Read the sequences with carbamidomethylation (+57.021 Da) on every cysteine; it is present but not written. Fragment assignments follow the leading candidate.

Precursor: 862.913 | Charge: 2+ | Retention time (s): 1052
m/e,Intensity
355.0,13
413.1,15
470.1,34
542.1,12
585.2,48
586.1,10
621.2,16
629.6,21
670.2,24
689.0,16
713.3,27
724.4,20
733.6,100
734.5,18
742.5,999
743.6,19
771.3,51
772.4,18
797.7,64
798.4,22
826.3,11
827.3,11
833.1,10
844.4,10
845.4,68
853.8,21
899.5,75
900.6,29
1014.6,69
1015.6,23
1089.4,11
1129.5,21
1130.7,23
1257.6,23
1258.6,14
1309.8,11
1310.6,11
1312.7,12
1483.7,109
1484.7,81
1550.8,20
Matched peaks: 670.2 is y5 | 771.3 is y6 +T | 899.5 is y7 +K | 1014.6 is y8 +D | 1129.5 is y9 +D | 1257.6 is y10 +Q | 629.6 is y10++ | 1483.7 is y12 +PE | 742.5 is y12++ | 826.3 is b7 | 1550.8 is b13 | 733.6 is y12-H2O++ | 798.4 is a7 | 853.8 is parent-H2O++ | 772.4 is y6 M+1 | 900.6 is y7 M+1 | 1015.6 is y8 M+1 | 1258.6 is y10 M+1 | 1484.7 is y12 M+1
Rank 1: IQPEQDDKTQETHR
Estimated confidence: very strong
Not ruled out: -
Modified residues: none
Monoisotopic mass: 1723.8125 Da
Share of listed intensity explained: 78%
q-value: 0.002
Taxon: Thermaerobacillus caldiproteolyticus
Measured neutral mass: 1723.811 Da

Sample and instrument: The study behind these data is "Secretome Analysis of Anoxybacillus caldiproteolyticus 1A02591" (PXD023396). Sample: Thermaerobacillus caldiproteolyticus. Culture supernatant after 12 h at 55°C in casein medium; proteins precipitated with TCA/acetone, denatured in guanidine-HCl, reduced, alkylated, trypsin digested, ZipTip C18 desalted; LC-MS/MS on LTQ Orbitrap Elite. Sample conditions: strain: 1A02591; material: culture supernatant (secretome); medium: casein medium (0.3% casein, 0.2% yeast extract, artificial seawater, pH 7.5); time: 12 h growth at 55°C; extract: TCA/acetone precipitated proteins, trypsin digest; genome: JAEILW000000000. Proteins were subjected to digestion with trypsin. These are CID spectra acquired on LTQ Orbitrap Elite. MS2 resolution: low (0.5 m/z tolerance).